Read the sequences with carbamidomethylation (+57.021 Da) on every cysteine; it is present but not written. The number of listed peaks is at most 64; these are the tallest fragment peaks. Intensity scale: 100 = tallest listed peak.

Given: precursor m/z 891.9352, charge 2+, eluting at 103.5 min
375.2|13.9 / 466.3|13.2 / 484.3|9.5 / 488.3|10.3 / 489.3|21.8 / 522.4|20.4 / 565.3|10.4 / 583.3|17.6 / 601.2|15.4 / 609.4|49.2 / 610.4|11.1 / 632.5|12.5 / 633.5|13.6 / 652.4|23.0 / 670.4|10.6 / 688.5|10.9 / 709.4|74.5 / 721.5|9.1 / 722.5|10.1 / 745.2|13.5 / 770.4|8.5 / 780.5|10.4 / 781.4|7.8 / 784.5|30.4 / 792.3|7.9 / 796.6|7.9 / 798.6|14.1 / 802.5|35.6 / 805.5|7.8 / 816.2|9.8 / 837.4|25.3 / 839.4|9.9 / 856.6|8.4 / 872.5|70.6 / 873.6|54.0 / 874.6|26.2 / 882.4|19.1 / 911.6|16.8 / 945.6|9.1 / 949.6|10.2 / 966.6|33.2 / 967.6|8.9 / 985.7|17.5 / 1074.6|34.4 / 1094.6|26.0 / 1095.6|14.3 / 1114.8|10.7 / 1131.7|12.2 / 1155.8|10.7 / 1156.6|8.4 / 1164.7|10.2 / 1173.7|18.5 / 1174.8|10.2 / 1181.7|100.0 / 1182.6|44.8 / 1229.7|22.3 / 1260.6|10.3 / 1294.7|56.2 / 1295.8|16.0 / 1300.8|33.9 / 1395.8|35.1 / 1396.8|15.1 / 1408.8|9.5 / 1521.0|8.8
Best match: TADVTLSQEDISFIDK selected as M+1 [0.90]
Modified residues: none | Explained intensity: 51% | Backbone bonds with an ion: 12 of 15 | Protein match: Aldo-keto reductase IolS (iolS, P46336) | Protein positions: 292-307 | Order taken from the database: T1-A2, D3-V4, D15-K16
Marked peaks: 1181.7 y10; 1294.7 y11; 609.4 y5; 1182.6 y10 13C; 1395.8 y12; 966.6 y8; 1094.6 y9; 837.4 y7; 522.4 y4; 882.4 prec-H2O++; 1173.7 b11; 583.3 b6-H2O; 1295.8 y11 13C; 601.2 b6; 1396.8 y12 13C; 1095.6 y9 13C; 798.6 b8-H2O; 375.2 y3; 610.4 y5 13C; 688.5 b7; 1155.8 b11-H2O; 670.4 b7-H2O; 488.3 b5; 1260.6 b12; 1174.8 b11 13C; 1164.7 y10-NH3; 722.5 y6; 945.6 b9; 967.6 y8 13C; 1521.0 b14; 796.6 y14-H2O++; 805.5 y14++

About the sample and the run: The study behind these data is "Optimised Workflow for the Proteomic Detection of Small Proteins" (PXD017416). The sample is from Bacillus subtilis subsp. subtilis str. 168. Recorded for this sample: strain: 168 trp+; material: cells; extract: trypsin digest; method: LTQ Orbitrap Elite, CID. Protease for the digest: trypsin. For these spectra the fragmentation method was CID. MS2 resolution: low (0.5 m/z tolerance).